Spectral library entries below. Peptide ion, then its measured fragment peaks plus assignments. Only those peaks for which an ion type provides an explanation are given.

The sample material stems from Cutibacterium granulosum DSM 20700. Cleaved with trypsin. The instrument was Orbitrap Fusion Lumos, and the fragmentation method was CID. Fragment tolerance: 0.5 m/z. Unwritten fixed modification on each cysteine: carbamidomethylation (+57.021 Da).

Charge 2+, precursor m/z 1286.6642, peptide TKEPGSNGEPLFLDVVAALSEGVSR
1673.03(999) y16
1674.05(782) y16 13C
1087.71(513) y11
1107.75(452) y22^2
1315.82(320) y13
889.54(306) y9
988.61(296) y10
1202.70(285) y12
634.36(256) y6
747.39(255) y7
818.49(240) y8
900.46(217) b9
1462.91(208) y14
1316.86(173) y13 13C
1463.87(146) y14 13C
883.47(143) b9-NH3
1485.82(137) b14
1370.85(135) b13
1939.24(123) b19
1088.76(110) y11 13C
989.78(91) y10 13C
1860.03(89) y18 13C
890.44(88) y9 13C
1486.83(86) b14 13C
1972.98(84) y19
1802.23(82) y17
819.41(81) y8 13C
1859.19(80) y18
Match confidence: 99%